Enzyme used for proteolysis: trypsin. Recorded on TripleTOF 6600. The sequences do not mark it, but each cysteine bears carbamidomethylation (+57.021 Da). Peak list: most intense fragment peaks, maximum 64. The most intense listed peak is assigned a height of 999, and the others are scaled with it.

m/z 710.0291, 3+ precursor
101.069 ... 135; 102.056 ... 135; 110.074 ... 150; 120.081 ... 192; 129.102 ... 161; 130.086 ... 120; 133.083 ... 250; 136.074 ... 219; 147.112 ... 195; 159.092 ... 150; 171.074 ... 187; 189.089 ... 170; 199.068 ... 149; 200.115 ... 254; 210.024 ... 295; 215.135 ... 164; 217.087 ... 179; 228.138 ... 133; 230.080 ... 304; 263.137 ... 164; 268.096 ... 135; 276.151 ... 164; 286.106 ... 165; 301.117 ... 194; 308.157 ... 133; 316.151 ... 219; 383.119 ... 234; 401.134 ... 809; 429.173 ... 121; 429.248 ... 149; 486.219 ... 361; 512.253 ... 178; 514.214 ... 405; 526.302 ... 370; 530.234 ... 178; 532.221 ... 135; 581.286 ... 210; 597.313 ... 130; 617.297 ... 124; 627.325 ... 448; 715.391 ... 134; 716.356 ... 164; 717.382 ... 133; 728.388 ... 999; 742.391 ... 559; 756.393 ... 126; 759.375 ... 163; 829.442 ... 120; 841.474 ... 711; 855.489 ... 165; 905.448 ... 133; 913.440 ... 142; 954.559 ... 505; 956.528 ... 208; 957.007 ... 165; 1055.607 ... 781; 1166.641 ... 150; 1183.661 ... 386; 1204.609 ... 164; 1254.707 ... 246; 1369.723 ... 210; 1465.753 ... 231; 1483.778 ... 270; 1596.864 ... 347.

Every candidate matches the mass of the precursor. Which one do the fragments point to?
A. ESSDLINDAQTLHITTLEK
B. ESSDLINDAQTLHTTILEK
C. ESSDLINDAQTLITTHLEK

C, namely ESSDLINDAQTLITTHLEK. Count the b and y ions that match: 13 for A, 13 for B and 15 for C.

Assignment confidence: 99%
Identified fragments: 101.069 (immonium Q), 102.056 (a1), 129.102 (y1-H2O), 130.086 (y1-NH3), 147.112 (y1), 189.089 (a2), 199.068 (b2-H2O), 276.151 (y2), 286.106 (b3-H2O), 316.151 (internal-SDL), 401.134 (b4-H2O), 429.173 (internal-NDAQ), 514.214 (b5-H2O), 526.302 (y4), 532.221 (b5), 728.388 (y6), 742.391 (y13^2+), 841.474 (y7), 855.489 (y15^2+), 954.559 (y8), 1055.607 (y9), 1166.641 (y10-NH3), 1183.661 (y10), 1254.707 (y11), 1369.723 (y12), 1465.753 (y13-H2O), 1483.778 (y13), 1596.864 (y14)